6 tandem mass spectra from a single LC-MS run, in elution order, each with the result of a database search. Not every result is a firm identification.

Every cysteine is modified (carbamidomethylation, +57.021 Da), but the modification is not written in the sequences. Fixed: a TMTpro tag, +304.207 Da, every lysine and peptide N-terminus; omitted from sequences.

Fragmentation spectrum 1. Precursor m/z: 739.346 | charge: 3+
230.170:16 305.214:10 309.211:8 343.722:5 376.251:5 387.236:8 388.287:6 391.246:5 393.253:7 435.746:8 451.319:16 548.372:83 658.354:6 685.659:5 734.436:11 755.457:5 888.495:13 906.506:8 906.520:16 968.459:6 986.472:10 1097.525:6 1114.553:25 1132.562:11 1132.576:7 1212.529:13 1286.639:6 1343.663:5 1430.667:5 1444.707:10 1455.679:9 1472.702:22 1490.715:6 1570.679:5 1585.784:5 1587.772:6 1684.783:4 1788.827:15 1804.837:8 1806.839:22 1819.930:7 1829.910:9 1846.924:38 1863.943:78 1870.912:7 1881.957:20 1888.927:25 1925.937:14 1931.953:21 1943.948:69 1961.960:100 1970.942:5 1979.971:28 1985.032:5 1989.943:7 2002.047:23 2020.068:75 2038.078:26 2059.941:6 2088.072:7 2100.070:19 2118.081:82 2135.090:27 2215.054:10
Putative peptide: RRS[Phospho]S[Phospho]DEDATGEPK
Probability correct: 0.80
Other possibilities: RRS[Phospho]SDEDAT[Phospho]GEPK 0.15
These differ only in where the modification sits.
Fragment matches for the first candidate: 451.319 -> y1, 548.372 -> y2, 734.436 -> y4, 906.520 -> y6, 309.211 -> b2²⁺, 1132.576 -> y8-H2O, 343.722 -> b3-H3PO4²⁺, 968.459 -> b5-H3PO4, 1212.529 -> b7-H3PO4, 1570.679 -> b11-H3PO4, 305.214 -> intact tag

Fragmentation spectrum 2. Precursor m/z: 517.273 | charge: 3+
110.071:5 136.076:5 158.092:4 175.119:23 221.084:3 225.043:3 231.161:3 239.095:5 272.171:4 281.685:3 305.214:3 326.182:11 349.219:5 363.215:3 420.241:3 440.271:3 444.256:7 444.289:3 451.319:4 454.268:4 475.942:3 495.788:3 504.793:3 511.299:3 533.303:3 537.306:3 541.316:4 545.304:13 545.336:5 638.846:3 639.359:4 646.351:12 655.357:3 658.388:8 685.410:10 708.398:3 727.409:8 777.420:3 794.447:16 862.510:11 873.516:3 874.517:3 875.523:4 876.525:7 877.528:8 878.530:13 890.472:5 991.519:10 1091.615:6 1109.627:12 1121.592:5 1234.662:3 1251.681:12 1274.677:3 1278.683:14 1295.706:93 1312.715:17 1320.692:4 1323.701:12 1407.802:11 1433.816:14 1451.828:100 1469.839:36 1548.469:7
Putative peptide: RTYS[Phospho]LTTPAR
Probability correct: 0.99
Fragment matches: 175.119 -> y1, 444.256 -> y4, 545.304 -> y5, 658.388 -> y6, 231.161 -> b1²⁺, 281.685 -> b2²⁺, 363.215 -> b3²⁺, 158.092 -> y1-NH3, 326.182 -> y3-NH3, 727.409 -> y7-H3PO4, 890.472 -> y8-H3PO4, 991.519 -> y9-H3PO4, 545.336 -> b2-NH3, 708.398 -> b3-NH3, 794.447 -> b4-H3PO4, 454.268 -> b5-H3PO4²⁺, 504.793 -> b6-H3PO4²⁺, 1109.627 -> b7-H3PO4, 639.359 -> b9-H3PO4²⁺, 136.076 -> immonium Y, 305.214 -> intact tag

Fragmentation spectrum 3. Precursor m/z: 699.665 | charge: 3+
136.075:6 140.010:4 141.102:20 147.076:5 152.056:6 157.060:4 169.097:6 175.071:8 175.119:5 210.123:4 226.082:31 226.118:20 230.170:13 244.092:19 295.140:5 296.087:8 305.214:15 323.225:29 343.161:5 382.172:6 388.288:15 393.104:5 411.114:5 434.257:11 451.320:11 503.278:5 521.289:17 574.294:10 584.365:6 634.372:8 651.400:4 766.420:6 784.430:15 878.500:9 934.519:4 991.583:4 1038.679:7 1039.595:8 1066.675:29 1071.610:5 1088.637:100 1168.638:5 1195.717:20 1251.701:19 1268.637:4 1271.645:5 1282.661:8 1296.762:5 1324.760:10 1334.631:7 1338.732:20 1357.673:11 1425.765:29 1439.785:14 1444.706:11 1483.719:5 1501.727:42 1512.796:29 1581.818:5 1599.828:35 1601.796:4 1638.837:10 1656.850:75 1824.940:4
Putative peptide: SS[Phospho]SVGSSSSYPISSAGPR
Probability correct: 0.10
Other possibilities: SSSVGSSSSY[Phospho]PISSAGPR 0.10; SSS[Phospho]VGSSSSYPISSAGPR 0.10; S[Phospho]SSVGSSSSYPISSAGPR 0.10
These differ only in where the modification sits.
Fragment matches for the first candidate: 175.119 -> y1, 574.294 -> y6, 784.430 -> y8, 766.420 -> y8-H2O, 1334.631 -> y14-H2O, 136.075 -> immonium Y, 305.214 -> intact tag

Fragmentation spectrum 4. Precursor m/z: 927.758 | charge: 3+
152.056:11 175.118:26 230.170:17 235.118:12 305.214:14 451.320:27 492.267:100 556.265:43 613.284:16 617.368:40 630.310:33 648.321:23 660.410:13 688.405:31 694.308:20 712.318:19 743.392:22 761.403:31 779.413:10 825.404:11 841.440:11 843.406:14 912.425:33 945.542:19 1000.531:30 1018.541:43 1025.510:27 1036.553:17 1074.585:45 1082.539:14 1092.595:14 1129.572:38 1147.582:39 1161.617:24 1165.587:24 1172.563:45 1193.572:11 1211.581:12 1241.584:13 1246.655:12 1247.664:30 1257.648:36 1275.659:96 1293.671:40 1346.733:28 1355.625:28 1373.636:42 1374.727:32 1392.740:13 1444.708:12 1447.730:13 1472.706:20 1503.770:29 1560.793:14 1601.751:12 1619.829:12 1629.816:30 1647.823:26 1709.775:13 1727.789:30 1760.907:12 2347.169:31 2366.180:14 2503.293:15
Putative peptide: RSS[Phospho]AGSLESNVEGSIISS[Phospho]PHM[Oxidation]R
Probability correct: 0.55
Other possibilities: RS[Phospho]SAGSLESNVEGSIISS[Phospho]PHM[Oxidation]R 0.35; RSS[Phospho]AGSLESNVEGSIIS[Phospho]SPHM[Oxidation]R 0.05
These differ only in where the modification sits.
Fragment matches for the first candidate: 175.118 -> y1, 556.265 -> y4, 843.406 -> b5, 1172.563 -> b8, 1373.636 -> b10, 1472.706 -> b11, 1601.751 -> b12, 492.267 -> y4-CH4SO, 712.318 -> y6-H3PO4, 1082.539 -> y10-H3PO4, 1211.581 -> y11-H3PO4, 617.368 -> b3-H3PO4, 688.405 -> b4-H3PO4, 912.425 -> b6-H2O, 945.542 -> b7-H3PO4, 1025.510 -> b7-H2O, 1074.585 -> b8-H3PO4, 1161.617 -> b9-H3PO4, 1241.584 -> b9-H2O, 1275.659 -> b10-H3PO4, 1355.625 -> b10-H2O, 1374.727 -> b11-H3PO4, 1503.770 -> b12-H3PO4, 1560.793 -> b13-H3PO4, 1647.823 -> b14-H3PO4, 1727.789 -> b14-H2O, 1760.907 -> b15-H3PO4, 1444.708 -> a11, 235.118 -> internal PH, 305.214 -> intact tag

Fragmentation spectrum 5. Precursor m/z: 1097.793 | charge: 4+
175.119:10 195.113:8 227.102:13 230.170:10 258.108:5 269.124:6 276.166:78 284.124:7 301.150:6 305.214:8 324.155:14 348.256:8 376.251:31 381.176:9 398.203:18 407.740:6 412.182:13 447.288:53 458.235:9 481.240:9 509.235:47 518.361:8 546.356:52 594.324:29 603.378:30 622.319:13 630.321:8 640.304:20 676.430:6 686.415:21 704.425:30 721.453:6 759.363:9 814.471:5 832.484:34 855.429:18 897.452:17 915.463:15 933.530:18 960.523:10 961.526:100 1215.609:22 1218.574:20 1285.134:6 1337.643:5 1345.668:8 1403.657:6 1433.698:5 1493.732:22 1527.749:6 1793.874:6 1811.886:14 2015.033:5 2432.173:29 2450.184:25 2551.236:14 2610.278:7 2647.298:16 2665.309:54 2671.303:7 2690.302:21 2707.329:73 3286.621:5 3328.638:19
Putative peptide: AAVGTQEPPEGQLPGPAAEEAPGRLS[Phospho]PPTAPDERPAADTR
Probability correct: 0.90
Fragment matches: 175.119 -> y1, 276.166 -> y2, 630.321 -> y6, 915.463 -> y8, 458.235 -> y8²⁺, 1493.732 -> y14, 1403.657 -> y27²⁺, 376.251 -> b1, 447.288 -> b2, 546.356 -> b3, 603.378 -> b4, 704.425 -> b5, 832.484 -> b6, 961.526 -> b7, 897.452 -> y8-H2O, 1793.874 -> y35-H3PO4²⁺, 686.415 -> b5-H2O, 814.471 -> b6-H2O, 348.256 -> a1, 518.361 -> a3, 676.430 -> a5, 933.530 -> a7, 195.113 -> internal PP, 227.102 -> internal EP, 258.108 -> internal QE, 284.124 -> internal PEG, 324.155 -> internal EPP, 381.176 -> internal PPEG, 412.182 -> internal PEGQ, 509.235 -> internal PPEGQ, 622.319 -> internal PPEGQL, 305.214 -> intact tag

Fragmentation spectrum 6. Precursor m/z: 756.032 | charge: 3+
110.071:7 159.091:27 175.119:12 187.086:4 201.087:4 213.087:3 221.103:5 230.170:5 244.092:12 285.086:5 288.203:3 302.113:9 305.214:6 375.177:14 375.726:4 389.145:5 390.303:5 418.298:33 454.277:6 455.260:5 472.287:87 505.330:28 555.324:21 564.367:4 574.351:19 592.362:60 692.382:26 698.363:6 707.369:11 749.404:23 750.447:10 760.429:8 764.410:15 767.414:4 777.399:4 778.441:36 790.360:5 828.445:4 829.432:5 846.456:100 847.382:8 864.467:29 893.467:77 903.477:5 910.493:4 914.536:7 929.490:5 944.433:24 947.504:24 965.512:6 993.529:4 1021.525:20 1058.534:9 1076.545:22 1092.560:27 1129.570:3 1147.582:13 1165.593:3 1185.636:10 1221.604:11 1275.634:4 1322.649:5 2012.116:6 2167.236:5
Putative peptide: LSSWDQAETPGHT[Phospho]PSLR
Probability correct: 0.99
Fragment matches: 175.119 -> y1, 288.203 -> y2, 472.287 -> y4, 790.360 -> y6, 847.382 -> y7, 944.433 -> y8, 418.298 -> b1, 505.330 -> b2, 592.362 -> b3, 778.441 -> b4, 893.467 -> b5, 1021.525 -> b6, 1092.560 -> b7, 1221.604 -> b8, 1322.649 -> b9, 454.277 -> y4-H2O, 455.260 -> y4-NH3, 555.324 -> y5-H3PO4, 692.382 -> y6-H3PO4, 749.404 -> y7-H3PO4, 846.456 -> y8-H3PO4, 947.504 -> y9-H3PO4, 1076.545 -> y10-H3PO4, 1147.582 -> y11-H3PO4, 1275.634 -> y12-H3PO4, 574.351 -> b3-H2O, 760.429 -> b4-H2O, 390.303 -> a1, 564.367 -> a3, 750.447 -> a4, 993.529 -> a6, 201.087 -> internal AE, 244.092 -> internal DQ, 302.113 -> internal WD, 389.145 -> internal SWD, 110.071 -> immonium H, 159.091 -> immonium W, 305.214 -> intact tag

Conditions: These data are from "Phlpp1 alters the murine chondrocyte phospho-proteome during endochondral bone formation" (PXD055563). Organism: Mus musculus. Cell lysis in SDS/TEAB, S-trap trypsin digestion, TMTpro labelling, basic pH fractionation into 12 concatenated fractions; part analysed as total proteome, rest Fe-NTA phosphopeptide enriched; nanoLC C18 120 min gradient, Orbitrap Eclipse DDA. Recorded for this sample: material: chondrocytes; extract: phosphopeptide enriched (Fe-NTA); fraction: 08. The enzyme used for digestion was trypsin.